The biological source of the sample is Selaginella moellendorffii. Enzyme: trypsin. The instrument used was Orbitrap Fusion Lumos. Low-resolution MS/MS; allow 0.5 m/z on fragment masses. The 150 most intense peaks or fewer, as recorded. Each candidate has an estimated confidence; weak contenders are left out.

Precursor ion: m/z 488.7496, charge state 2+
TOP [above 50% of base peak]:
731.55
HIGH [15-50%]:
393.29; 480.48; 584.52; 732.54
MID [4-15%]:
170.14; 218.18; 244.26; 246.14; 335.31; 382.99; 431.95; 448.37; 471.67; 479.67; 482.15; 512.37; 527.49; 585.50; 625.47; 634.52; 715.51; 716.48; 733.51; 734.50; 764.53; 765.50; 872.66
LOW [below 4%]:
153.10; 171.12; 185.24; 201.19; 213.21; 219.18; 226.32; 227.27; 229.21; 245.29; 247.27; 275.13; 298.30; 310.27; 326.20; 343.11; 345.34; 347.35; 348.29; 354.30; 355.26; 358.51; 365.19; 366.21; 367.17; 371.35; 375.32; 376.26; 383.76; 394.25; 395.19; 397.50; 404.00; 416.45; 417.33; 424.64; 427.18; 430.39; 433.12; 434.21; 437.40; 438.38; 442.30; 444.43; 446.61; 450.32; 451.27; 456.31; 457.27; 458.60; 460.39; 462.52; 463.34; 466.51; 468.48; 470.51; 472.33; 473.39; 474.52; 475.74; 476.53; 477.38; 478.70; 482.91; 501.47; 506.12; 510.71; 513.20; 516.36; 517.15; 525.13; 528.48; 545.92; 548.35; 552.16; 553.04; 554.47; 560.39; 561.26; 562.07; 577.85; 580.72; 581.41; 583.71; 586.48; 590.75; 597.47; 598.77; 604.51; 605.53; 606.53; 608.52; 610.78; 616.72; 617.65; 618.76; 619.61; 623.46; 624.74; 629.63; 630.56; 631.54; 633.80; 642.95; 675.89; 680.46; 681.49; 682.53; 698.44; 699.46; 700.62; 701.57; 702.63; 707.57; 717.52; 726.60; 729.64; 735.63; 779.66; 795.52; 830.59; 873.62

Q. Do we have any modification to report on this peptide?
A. Modifications to report: none.

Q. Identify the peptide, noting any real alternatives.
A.
1. NMFGPSVPK [99%]

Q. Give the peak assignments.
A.
mz,ion
244.26,y2
527.49,y5
584.52,y6
731.55,y7
431.95,y8 2+
246.14,b2
393.29,b3
450.32,b4
634.52,b6
733.51,b7
715.51,b7-H2O
716.48,b7-NH3
218.18,a2
479.67,prec-H2O 2+
394.25,b3 M+1
451.27,b4 M+1
528.48,y5 M+1
585.50,y6 M+1
717.52,b7-NH3 M+1
732.54,y7 M+1
734.50,b7 M+1

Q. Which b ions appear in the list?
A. b2, b3, b4, b6 and b7.

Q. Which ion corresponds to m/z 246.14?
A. Peak at m/z 246.14, assigned b2: the first 2 residues (NM), charge 1+.

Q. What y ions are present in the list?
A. y2, y5, y6, y7 and y8.